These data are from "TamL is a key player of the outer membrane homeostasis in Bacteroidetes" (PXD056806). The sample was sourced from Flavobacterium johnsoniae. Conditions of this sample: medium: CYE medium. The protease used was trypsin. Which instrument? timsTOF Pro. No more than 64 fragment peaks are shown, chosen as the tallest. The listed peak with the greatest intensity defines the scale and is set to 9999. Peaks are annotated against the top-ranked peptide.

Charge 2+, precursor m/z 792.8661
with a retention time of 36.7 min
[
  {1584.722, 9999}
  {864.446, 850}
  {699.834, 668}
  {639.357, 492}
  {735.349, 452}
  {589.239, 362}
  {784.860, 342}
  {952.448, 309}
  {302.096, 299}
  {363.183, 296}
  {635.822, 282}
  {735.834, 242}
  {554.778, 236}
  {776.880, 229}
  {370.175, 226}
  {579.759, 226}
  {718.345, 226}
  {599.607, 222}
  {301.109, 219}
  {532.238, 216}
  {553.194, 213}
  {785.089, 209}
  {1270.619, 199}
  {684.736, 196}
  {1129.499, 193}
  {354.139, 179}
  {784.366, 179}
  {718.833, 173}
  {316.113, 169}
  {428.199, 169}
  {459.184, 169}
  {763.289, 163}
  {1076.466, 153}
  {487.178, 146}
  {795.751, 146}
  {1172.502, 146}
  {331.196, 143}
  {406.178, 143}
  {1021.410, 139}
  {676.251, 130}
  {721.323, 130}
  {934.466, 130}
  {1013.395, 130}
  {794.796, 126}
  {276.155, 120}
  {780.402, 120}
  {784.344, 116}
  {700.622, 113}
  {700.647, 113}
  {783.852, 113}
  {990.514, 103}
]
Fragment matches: 276.155 is y2 +EK; 363.183 is y3 +S; 864.446 is y7; 699.834 is y12 2+; 735.349 is y13 2+ +A; 316.113 is b3 +DAE; 487.178 is b5 +GN; 934.466 is y8-NH3; 459.184 is a5; 783.852 is parent-H2O 2+; 784.344 is parent-NH3 2+; 1584.722 is parent
Rank 1: DAEGNFSPEKFSEK
Posterior probability: 0.90
Competing matches: none in contention
Modifications: none
Formula: C69H101N17O26
Calculated mass: 1583.7104 Da
Backbone bonds with an ion: 7 of 13
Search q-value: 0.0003
Observed mass: 1583.718 Da
Order not shown by the fragments: G4-N5, F6-S7, P8-F11, E13-K14